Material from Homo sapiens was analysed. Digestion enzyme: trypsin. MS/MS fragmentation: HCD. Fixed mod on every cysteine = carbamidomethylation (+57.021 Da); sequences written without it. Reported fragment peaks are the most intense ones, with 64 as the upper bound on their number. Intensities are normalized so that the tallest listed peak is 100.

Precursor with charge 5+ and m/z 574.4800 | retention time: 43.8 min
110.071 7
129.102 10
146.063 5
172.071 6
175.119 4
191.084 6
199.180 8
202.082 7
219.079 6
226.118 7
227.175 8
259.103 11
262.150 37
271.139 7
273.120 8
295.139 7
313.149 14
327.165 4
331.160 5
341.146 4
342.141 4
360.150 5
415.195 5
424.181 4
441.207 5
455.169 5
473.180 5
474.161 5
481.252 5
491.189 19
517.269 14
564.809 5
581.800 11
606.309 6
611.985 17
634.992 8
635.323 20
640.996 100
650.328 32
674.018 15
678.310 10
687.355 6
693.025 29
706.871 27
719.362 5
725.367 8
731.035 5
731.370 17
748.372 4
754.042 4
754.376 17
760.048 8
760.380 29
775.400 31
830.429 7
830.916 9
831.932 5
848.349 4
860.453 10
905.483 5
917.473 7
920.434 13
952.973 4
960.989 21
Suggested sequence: MSTNGVSN[+0.9840]GVSNGLHLHSNGFRLPESR
Reliability: 0.90
Alternative assignments: MSTN[+0.9840]GVSNGVSNGLHLHSNGFRLPESR, 0.10
The fragments leave the site open.
Formula: C119H190N40O41S | Mass error: -3.4 ppm | Share of listed intensity explained: 66% | Backbone bonds with an ion: 15 of 26 | Protein match: WD and tetratricopeptide repeats protein 1 (WDTC1, Q8N5D0) | Protein's organism: Homo sapiens | Residues whose order the peaks leave open: M1-S2, T3-G5, G13-L14, S18-E25
Fragment matches for the leading candidate: 110.071 = imm. H, 172.071 = NG internal, 175.119 = y1, 191.084 = a2, 202.082 = SN internal, 219.079 = b2, 259.103 = SNG internal, 262.150 = y2, 271.139 = NGV internal, 273.120 = TNG internal, 360.150 = STNG internal, 473.180 = b5-H2O, 474.161 = b5-NH3, 491.189 = b5, 517.269 = y13(3+), 581.800 = y10(2+), 611.985 = y16(3+), 640.996 = y17(3+), 650.328 = y11(2+), 674.018 = y18(3+), 693.025 = y19(3+), 706.871 = y12(2+), 731.370 = y20(3+), 760.380 = y21(3+), 775.400 = y13(2+), 860.453 = y15(2+), 917.473 = y16(2+), 960.989 = y17(2+)